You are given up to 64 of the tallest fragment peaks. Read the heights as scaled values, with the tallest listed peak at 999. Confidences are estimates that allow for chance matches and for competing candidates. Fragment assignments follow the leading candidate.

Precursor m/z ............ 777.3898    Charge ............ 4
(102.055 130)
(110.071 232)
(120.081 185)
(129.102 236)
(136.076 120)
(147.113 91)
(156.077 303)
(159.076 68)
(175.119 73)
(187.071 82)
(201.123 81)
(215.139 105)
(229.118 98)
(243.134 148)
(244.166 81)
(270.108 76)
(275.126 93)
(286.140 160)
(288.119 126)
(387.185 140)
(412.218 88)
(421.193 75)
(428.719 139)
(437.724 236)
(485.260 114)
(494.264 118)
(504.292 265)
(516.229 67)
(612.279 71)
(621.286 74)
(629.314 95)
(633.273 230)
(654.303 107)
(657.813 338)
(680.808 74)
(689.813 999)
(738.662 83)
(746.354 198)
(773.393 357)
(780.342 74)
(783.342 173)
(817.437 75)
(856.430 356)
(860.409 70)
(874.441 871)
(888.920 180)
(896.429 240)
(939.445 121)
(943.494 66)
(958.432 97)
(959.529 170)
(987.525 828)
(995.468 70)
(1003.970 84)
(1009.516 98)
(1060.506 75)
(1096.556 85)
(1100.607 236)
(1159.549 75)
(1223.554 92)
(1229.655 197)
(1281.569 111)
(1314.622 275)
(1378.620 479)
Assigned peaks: y1 +H = 156.077, y3 +QH = 421.193, y5 +PD = 633.273, y6 +F = 780.342, y10 = 1281.569, y11 +P = 1378.620, y11 2+ = 689.813, y12 2+ +I = 746.354, y14 2+ +EV = 860.409, y15 2+ +G = 888.920, y16 2+ +T = 939.445, y17 2+ +E = 1003.970, y18 2+ +L = 1060.506, b4 = 504.292, b7 +PGD = 773.393, b8 +T = 874.441, b8 2+ = 437.724, b9 +I = 987.525, b9 2+ = 494.264, b10 +L = 1100.607, b11 +E = 1229.655, y2-H2O = 275.126, y11-CH4SO = 1314.622, y11-CH4SO 2+ = 657.813, y11-H2O 2+ = 680.808, b8-H2O = 856.430, b8-H2O 2+ = 428.719, b9-H2O 2+ = 485.260, a9 = 959.529, internal TG = 159.076, internal GE = 187.071, internal EV-CO = 201.123, internal TI = 215.139, internal EV = 229.118, internal LE = 243.134, internal PGD = 270.108, internal GEV = 286.140, internal ETG = 288.119, internal GDTI = 387.185, imm. E = 102.055, imm. H = 110.071, imm. F = 120.081
Peptide call: SRIFPGDTILETGEVIPPM[Oxidation]KEFPDQHH
Est. probability: 99%
Mods: oxidation on M19 | Cleavages seen: 15 of 26 | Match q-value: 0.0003 | From protein: NADH dehydrogenase [ubiquinone] 1 beta subcomplex subunit 6 (NDUFB6, O95139) | Measured neutral mass: 3105.530 Da

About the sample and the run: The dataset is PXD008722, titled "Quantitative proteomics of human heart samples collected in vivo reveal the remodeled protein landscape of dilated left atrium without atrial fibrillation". The sample is from Homo sapiens. Sample conditions: material: right atrium biopsy; clinical group: mitral valve regurgitation; fraction: 10. The sample was digested using trypsin. How were the spectra acquired? On Q Exactive, using HCD.